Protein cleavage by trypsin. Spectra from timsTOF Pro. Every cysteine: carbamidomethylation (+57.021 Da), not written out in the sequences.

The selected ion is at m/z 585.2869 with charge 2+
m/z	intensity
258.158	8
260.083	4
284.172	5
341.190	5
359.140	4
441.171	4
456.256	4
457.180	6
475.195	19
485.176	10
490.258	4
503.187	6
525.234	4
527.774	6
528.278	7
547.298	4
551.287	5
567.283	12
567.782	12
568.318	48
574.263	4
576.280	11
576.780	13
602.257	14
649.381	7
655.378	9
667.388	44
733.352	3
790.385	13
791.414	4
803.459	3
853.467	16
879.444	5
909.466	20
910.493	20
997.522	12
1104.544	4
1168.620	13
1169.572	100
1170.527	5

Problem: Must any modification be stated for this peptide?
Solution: Modifications to report: none.

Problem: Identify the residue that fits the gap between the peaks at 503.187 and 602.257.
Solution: The two peaks differ by 99.070; this matches valine (V), residue mass 99.068.

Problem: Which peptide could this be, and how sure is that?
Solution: DGSGWVLNGHK, near certain, 99%

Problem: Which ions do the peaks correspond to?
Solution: 284.172 -> y2; 341.190 -> y3; 475.195 -> a5; 485.176 -> b5-H2O; 490.258 -> y9-H2O^2; 503.187 -> b5; 527.774 -> y10^2; 528.278 -> y10^2 iso1; 551.287 -> y5-NH3; 568.318 -> y5; 574.263 -> a6; 576.280 -> precursor-H2O^2; 576.780 -> precursor-NH3^2; 602.257 -> b6; 667.388 -> y6; 853.467 -> y7; 910.493 -> y8; 997.522 -> y9; 1169.572 -> precursor

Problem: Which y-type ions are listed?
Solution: y2, y3, y5, y6, y7, y8, y9 and y10.

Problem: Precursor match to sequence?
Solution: Theoretical m/z 585.2885; mass error -2.8 ppm.